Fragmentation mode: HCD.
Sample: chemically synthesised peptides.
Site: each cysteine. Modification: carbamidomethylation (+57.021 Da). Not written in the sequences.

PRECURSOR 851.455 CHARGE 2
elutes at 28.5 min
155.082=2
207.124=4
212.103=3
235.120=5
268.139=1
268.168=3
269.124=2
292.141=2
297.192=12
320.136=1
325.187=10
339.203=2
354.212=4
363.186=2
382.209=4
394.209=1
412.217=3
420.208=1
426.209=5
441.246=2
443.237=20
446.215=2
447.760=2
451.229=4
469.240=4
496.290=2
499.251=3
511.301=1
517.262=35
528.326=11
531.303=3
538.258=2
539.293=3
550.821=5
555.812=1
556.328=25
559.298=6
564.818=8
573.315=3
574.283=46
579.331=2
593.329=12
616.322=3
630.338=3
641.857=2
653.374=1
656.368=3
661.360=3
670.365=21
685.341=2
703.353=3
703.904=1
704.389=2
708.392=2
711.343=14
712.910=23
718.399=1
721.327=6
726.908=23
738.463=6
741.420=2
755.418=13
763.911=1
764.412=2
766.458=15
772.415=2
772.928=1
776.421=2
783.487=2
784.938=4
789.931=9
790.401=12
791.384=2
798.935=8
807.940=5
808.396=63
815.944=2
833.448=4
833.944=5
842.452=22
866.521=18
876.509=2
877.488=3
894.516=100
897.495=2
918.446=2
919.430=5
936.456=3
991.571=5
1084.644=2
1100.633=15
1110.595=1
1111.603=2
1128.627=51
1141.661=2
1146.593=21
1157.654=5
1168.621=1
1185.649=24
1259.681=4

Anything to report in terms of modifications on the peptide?
No.

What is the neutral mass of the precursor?
Using (m/z − 1.00728) × 2, the mass is 1700.895 Da.

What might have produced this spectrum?
ASQRIPLQPHGPGLGSS, probability 99%

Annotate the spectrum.
  155.08 internal GP
  207.12 internal PH-28
  212.10 internal GPG
  235.12 internal PH
  268.17 internal PGL
  269.12 b3-18
  292.14 internal PHG
  325.19 internal GPGL
  339.20 internal PLQ
  363.19 y4
  412.22 internal PGLGS
  420.21 y5
  426.21 b4-17
  443.24 b4
  446.22 internal PHGPG
  447.76 b8^2
  496.29 b9^2
  499.25 y6-18
  517.26 y6
  539.29 b5-17
  555.81 b10-18^2
  559.30 internal PHGPGL
  564.82 b10^2
  573.32 internal PLQPH
  574.28 y7
  593.33 b11^2
  630.34 y13^2
  641.86 b12^2
  653.37 b6
  661.36 b13-18^2
  670.37 b13^2
  708.39 y14^2
  711.34 y8
  718.40 b14-17^2
  726.91 b14^2
  738.46 a7
  755.42 b15^2
  763.91 y15-17^2
  764.41 y15-17^2 isotope
  766.46 b7
  772.42 y15^2
  789.93 b16-18^2
  798.94 b16^2
  808.40 y9
  815.94 y16^2
  842.45 prec-18^2
  866.52 a8
  876.51 b8-18
  877.49 b8-17
  894.52 b8
  918.45 y10-18
  919.43 y10-17
  936.46 y10
  991.57 b9
  1100.63 a10
  1111.60 b10-17
  1128.63 b10
  1146.59 y12
  1157.65 a11
  1168.62 b11-17
  1185.65 b11
  1259.68 y13

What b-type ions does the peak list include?
b4, b6, b7, b8, b9, b10, b11, b12, b13, b14, b15 and b16.

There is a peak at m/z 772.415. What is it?
m/z 772.415 is labelled y15^2, which refers to the last 15 residues (QRIPLQPHGPGLGSS), charge 2+.

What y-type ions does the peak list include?
y4, y5, y6, y7, y8, y9, y10, y12, y13, y14, y15 and y16.